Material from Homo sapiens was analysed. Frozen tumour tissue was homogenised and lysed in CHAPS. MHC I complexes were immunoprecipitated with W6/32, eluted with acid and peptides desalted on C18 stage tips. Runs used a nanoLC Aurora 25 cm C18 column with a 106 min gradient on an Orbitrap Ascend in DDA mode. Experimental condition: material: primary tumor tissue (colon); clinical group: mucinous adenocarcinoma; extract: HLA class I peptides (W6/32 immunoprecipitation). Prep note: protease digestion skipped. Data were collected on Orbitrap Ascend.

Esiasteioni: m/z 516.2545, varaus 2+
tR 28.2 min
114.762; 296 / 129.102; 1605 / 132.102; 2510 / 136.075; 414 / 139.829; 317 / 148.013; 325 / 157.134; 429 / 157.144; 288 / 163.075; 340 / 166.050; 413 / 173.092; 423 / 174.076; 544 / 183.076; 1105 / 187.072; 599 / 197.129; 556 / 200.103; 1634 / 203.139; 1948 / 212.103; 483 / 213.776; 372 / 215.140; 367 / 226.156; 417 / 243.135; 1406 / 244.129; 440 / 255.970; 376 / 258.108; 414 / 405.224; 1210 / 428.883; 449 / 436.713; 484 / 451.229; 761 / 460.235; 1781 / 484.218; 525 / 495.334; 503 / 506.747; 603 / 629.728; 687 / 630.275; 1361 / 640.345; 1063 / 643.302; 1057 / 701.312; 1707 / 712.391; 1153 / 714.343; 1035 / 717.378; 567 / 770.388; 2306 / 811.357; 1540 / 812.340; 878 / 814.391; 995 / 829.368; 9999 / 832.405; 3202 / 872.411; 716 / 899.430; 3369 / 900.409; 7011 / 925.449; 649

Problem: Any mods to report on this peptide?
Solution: No reportable modification.

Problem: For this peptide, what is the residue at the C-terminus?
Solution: Leucine or isoleucine, written L/I.

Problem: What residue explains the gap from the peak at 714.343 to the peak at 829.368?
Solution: The two peaks differ by 115.025; this matches aspartate (D), residue mass 115.027.

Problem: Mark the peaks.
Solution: 132.102 [y1]; 203.139 [y2]; 717.378 [y7]; 832.405 [y8]; 200.103 [b2]; 643.302 [b6]; 714.343 [b7]; 829.368 [b8]; 900.409 [b9]; 814.391 [y8-H2O]; 183.076 [b2-NH3]; 811.357 [b8-H2O]; 812.340 [b8-NH3]; 872.411 [a9]; 187.072 [int. AD]; 244.129 [int. DK]; 258.108 [int. AAD]

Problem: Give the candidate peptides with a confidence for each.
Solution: AQDKEAADAI
Confidence: 99%

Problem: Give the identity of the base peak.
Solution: m/z 829.368 = b8; the first 8 residues (AQDKEAAD), charge 1+.